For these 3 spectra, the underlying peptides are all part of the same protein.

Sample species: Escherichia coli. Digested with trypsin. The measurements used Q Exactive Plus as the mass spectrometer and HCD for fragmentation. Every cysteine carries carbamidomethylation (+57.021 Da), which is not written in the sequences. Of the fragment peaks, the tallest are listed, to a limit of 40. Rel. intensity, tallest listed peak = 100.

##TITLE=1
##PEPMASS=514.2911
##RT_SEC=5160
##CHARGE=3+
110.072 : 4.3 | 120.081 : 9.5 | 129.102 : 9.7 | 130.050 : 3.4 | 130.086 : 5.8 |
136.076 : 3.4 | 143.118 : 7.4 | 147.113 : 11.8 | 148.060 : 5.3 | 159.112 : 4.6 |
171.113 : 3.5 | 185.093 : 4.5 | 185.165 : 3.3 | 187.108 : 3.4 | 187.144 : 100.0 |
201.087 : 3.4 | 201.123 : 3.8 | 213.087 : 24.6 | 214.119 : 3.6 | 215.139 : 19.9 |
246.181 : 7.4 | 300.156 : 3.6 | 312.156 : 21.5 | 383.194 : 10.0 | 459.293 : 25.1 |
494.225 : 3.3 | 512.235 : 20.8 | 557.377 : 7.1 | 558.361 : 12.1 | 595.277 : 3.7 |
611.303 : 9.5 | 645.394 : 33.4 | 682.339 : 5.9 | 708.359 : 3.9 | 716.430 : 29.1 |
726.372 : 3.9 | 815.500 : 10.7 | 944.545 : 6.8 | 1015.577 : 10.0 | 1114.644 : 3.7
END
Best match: TIPDVAEVASVGGVVK (confidence 0.99)
Peak assignments:
* 129.102 = y1-H2O
* 130.086 = y1-NH3
* 143.118 = internal-VA-CO
* 147.113 = y1
* 159.112 = internal-SV-CO
* 171.113 = internal-VA
* 185.093 = internal-PD-CO
* 187.108 = internal-SV
* 187.144 = a2
* 201.087 = internal-AE
* 213.087 = internal-PD
* 214.119 = internal-VGG
* 215.139 = b2
* 246.181 = y2
* 300.156 = internal-VAE
* 312.156 = internal-PDV
* 383.194 = internal-PDVA
* 459.293 = y5
* 512.235 = internal-PDVAE
* 558.361 = y6
* 611.303 = internal-PDVAEV
* 645.394 = y7
* 708.359 = b7-H2O
* 716.430 = y8
* 726.372 = b7
* 815.500 = y9
* 944.545 = y10
* 1015.577 = y11
* 1114.644 = y12

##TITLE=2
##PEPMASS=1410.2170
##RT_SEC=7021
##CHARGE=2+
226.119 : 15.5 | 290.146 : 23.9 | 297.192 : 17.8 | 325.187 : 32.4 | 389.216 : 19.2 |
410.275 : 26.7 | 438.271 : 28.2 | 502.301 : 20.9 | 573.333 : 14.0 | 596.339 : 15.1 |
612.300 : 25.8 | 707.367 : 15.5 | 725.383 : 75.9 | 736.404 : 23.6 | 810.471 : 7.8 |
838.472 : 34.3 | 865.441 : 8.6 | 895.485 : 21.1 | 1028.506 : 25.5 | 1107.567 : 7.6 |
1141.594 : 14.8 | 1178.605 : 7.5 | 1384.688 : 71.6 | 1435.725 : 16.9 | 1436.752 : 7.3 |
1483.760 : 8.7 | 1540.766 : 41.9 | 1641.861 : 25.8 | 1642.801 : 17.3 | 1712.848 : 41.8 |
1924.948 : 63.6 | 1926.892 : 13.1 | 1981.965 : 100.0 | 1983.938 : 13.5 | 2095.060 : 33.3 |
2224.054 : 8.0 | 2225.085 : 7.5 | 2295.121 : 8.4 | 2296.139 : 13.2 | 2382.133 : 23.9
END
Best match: LPAGVSAELGPDATGVGWIYEYALVDR (confidence 0.99)
Peak assignments:
* 226.119 = internal-PAG
* 290.146 = y2
* 325.187 = internal-PAGV
* 389.216 = y3
* 410.275 = a5
* 438.271 = b5
* 502.301 = y4
* 573.333 = y5
* 596.339 = b7
* 707.367 = b8-H2O
* 725.383 = b8
* 736.404 = y6
* 810.471 = a9
* 838.472 = b9
* 865.441 = y7
* 895.485 = b10
* 1028.506 = y8
* 1107.567 = b12
* 1141.594 = y9
* 1178.605 = b13
* 1384.688 = y11
* 1435.725 = b16
* 1483.760 = y12
* 1540.766 = y13
* 1712.848 = y15
* 1924.948 = y17
* 1981.965 = y18
* 2095.060 = y19
* 2224.054 = y20
* 2295.121 = y21
* 2296.139 = y21 iso1
* 2382.133 = y22

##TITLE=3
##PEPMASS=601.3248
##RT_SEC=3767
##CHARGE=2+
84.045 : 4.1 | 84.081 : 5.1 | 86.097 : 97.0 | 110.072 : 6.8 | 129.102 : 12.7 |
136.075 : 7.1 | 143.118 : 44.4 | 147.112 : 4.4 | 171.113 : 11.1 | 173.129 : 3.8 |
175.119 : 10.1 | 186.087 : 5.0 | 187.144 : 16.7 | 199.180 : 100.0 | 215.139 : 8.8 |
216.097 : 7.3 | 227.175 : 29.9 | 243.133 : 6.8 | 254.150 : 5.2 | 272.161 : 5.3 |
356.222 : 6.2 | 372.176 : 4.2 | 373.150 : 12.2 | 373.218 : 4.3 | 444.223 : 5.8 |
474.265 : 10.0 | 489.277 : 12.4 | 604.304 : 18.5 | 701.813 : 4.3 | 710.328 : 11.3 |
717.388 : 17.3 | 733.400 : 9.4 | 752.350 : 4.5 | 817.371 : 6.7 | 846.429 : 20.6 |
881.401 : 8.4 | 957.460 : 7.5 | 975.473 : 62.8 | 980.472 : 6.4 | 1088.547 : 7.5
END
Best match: IIEELDNTVR (confidence 0.99)
Peak assignments:
* 84.045 = imm. E-H2O
* 86.097 = imm. L/I
* 175.119 = y1
* 199.180 = a2
* 215.139 = internal-IE-CO
* 216.097 = internal-NT
* 227.175 = b2
* 243.133 = internal-IE
* 372.176 = internal-IEE
* 489.277 = y4
* 604.304 = y5
* 717.388 = y6
* 846.429 = y7
* 957.460 = y8-H2O
* 975.473 = y8
Likely co-fragmented peptide: GITINTSHVEYDTPTR/3 at m/z 601.97, with b2 171.113, b3 272.161, y3 373.218, y4 474.265, y7 881.401, y8 980.472

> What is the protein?
Cation efflux system protein CusA (cusA, Q8XBY1).

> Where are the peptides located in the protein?
LPAGVSAELGPDATGVGWIYEYALVDR (121-147), TIPDVAEVASVGGVVK (170-185), IIEELDNTVR (643-652).

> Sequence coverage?
53 of 1045 residues; coverage 5%.